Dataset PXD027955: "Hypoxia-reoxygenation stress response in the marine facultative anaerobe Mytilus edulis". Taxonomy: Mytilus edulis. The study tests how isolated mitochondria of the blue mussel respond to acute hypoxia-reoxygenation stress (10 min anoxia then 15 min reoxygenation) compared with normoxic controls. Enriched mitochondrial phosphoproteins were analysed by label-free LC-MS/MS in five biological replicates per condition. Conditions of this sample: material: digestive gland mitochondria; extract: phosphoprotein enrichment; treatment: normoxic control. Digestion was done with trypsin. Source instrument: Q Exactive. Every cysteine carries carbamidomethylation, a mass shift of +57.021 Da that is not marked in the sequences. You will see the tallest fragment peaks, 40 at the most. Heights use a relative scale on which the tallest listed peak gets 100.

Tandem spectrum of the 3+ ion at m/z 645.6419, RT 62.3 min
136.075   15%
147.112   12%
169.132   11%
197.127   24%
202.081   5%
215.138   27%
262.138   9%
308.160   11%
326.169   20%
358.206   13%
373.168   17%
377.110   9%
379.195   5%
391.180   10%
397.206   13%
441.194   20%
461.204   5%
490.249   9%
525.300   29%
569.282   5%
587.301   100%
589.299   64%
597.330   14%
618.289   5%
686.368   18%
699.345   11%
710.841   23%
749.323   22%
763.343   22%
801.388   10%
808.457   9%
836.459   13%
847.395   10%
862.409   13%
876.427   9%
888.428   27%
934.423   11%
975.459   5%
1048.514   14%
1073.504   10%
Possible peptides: {"LKDTCMIGQSDVPVEDK": "99%"}
Modified residues: only the fixed ones; Calculated monoisotopic mass: 1933.9125 Da; Precursor mass error: -4.5 ppm; Matched intensity: 48%; Cleavages seen: 11 of 16; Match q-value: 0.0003; Precursor neutral mass: 1933.904 Da; Order not fixed by the main ion series: L1-C5, G8-Q9
Fragment annotation: {"147.112": "y1", "262.138": "y2", "308.160": "int PVE-H2O", "326.169": "int PVE", "373.168": "y3-H2O", "377.110": "int DTC", "391.180": "y3", "441.194": "int PVED", "490.249": "y4", "569.282": "y5-H2O", "587.301": "y5", "618.289": "b5", "686.368": "y6", "749.323": "b6", "801.388": "y7", "862.409": "b7", "888.428": "y8", "1073.504": "y10"}